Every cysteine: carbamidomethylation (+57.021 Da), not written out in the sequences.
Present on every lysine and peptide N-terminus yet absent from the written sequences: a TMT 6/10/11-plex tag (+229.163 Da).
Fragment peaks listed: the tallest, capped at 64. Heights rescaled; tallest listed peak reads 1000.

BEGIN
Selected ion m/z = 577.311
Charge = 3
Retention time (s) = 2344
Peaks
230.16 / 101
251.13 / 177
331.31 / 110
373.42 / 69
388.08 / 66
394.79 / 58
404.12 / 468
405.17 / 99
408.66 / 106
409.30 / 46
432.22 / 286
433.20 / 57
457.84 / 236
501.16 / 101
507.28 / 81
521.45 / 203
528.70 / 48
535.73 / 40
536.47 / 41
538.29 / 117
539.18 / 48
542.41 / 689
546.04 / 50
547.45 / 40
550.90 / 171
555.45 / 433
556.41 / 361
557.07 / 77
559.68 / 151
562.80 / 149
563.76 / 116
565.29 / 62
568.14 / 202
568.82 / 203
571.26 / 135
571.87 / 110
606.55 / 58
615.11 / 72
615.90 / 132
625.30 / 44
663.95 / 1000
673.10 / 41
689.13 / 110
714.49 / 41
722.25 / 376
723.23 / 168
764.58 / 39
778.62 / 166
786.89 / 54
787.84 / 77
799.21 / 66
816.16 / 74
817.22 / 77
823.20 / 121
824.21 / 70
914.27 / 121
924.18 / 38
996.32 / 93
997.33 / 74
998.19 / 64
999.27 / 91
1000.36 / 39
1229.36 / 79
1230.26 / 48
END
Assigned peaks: 251.13 b(2)++ | 373.42 b(4)++ | 404.12 y(3) | 405.17 y(3) 13C | 408.66 b(5)++ | 501.16 b(2) or y(4)-H2O | 521.45 b(7)++ | 568.82 b(8)-H2O++ | 571.26 prec-H2O+++ | 663.95 b(10)++ | 673.10 y(12)++ | 689.13 y(6) | 714.49 b(11)++ | 778.62 b(12)++ | 817.22 y(7) | 914.27 y(8)
Best hit: RDPFAPQLGDTQR 99%
Molecular formula: C72[13C]4H121N22[15N]O23; Monoisotopic mass: 1728.9110 Da; Intensity explained: 35%; From protein: Transmembrane protein 59-like (Tmem59l, Q7TNI2); Residues: 22-34; Protein's organism: Mus musculus; Precursor neutral mass: 1728.911 Da; Peptide ends: one end was not made by the enzyme

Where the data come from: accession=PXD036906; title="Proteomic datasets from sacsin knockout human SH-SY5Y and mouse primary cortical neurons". The sample is from Mus musculus. The protease used was trypsin. Fragmentation: CID. MS2 resolution: low (0.5 m/z tolerance).